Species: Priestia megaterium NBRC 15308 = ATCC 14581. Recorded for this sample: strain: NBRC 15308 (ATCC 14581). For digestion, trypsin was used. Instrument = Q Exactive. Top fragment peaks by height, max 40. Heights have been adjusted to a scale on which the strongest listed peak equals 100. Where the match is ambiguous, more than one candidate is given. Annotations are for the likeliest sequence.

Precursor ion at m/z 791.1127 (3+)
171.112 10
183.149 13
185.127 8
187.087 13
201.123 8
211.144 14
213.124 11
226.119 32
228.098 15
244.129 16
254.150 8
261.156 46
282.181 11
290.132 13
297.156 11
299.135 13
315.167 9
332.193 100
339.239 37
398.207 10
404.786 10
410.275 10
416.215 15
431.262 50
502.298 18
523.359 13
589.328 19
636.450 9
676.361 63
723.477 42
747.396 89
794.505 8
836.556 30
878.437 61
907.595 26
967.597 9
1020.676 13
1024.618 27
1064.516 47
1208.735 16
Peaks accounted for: 261.156 is y2; 332.193 is y3; 431.262 is y4; 502.298 is y5; 589.328 is y6; 676.361 is y7; 747.396 is y8; 878.437 is y9; 1064.516 is y10; 185.127 is b2; 282.181 is b3; 523.359 is b5; 636.450 is b6; 794.505 is b8; 907.595 is b9; 1020.676 is b10; 1208.735 is b12; 244.129 is y2-NH3; 315.167 is y3-NH3; 171.112 is int(AV); 183.149 is int(PL-CO); 201.123 is int(SL); 211.144 is int(PL); 339.239 is int(PLK); 410.275 is int(APLK)
Possible sequences:
* LAPLKLASLLMGVWMASSAVANK - secure
Calculated mass: 2370.3167 Da; Precursor mass error: -0.2 ppm; Matched intensity: 73%; Backbone bonds with an ion: 17 of 22; Stretches of unproven order: L1-A2, L4-K5, A7-S8, M11-G12, N22-K23